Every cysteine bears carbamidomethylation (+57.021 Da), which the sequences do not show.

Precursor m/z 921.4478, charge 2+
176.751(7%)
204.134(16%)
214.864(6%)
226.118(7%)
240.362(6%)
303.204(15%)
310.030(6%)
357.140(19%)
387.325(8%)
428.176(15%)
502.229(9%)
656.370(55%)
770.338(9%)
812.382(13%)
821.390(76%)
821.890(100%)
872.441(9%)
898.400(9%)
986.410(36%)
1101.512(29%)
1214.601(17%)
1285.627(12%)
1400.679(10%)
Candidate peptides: {"LSPGSDAINDTDPQQVGK": "firm"}
PTMs: none
Chemical formula: C76H124N22O31
Monoisotopic mass: 1840.8803 Da
Matched intensity: 80%
Cleavages seen: 9 of 17
Protein match: Probable 2,3-bisphosphoglycerate-independent phosphoglycerate mutase (apgM, O66820)
Protein positions: 172-189
Organism: Aquifex aeolicus
Order not shown by the fragments: L1-S2, P3-S5, N9-D10, T11-D12, P13-Q15, G17-K18
Interpreted peaks:
204.134	y2
303.204	y3
656.370	y6
872.441	y8
1101.512	y10
1214.601	y11
1285.627	y12
1400.679	y13
821.390	y16 2+
812.382	y16-H2O 2+
226.118	internal PQ
357.140	internal PGSD
428.176	internal PGSDA
821.890	y16 2+ isotope

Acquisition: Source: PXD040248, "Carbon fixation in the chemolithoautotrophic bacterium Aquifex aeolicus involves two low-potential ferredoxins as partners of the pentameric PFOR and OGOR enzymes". Species of origin: Aquifex aeolicus. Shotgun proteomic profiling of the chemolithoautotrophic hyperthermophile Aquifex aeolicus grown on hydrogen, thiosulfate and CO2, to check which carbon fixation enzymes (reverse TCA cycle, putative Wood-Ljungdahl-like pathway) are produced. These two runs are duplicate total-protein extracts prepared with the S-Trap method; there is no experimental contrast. Sample details: strain: VF5; material: cells; medium: SME mineral medium with thiosulfate under H2/CO2; time: late exponential phase; extract: total protein extract (5% SDS), S-Trap digestion. The digesting enzyme was trypsin. MS/MS on Q Exactive, fragmentation by HCD.